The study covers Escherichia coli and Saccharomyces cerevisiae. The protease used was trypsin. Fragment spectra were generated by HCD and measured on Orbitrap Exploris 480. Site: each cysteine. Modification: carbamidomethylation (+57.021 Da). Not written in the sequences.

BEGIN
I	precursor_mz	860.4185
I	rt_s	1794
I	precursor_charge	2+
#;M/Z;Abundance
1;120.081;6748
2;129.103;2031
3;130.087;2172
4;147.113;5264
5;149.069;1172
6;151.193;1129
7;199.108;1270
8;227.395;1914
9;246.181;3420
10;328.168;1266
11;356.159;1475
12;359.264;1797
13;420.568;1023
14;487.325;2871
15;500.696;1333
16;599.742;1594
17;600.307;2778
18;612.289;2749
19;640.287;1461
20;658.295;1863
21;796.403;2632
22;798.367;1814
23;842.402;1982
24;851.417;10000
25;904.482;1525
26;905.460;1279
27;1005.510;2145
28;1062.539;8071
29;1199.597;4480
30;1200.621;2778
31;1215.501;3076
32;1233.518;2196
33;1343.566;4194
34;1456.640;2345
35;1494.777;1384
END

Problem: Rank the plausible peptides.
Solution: EPFFHGTSNTDQLVK
Reliability: 99%

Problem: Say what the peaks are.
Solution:
* 120.081 = imm(F)
* 129.103 = y1-H2O
* 130.087 = y1-NH3
* 147.113 = y1
* 199.108 = a2
* 246.181 = y2
* 356.159 = b3-H2O
* 359.264 = y3
* 487.325 = y4
* 600.307 = y11++
* 640.287 = b5-H2O
* 658.295 = b5
* 798.367 = b7-H2O
* 851.417 = parent-H2O++
* 904.482 = y8
* 1005.510 = y9
* 1062.539 = y10
* 1199.597 = y11
* 1215.501 = b11-H2O
* 1233.518 = b11
* 1343.566 = b12-H2O
* 1456.640 = b13-H2O

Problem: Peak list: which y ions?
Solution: y1, y2, y3, y4, y8, y9, y10 and y11.

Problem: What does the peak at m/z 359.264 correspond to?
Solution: At m/z 359.264 the ion is y3, which denotes the last 3 residues (LVK), charge 1+.

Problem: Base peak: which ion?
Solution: m/z 851.417 is identified as parent-H2O++, representing the whole peptide after loss of water.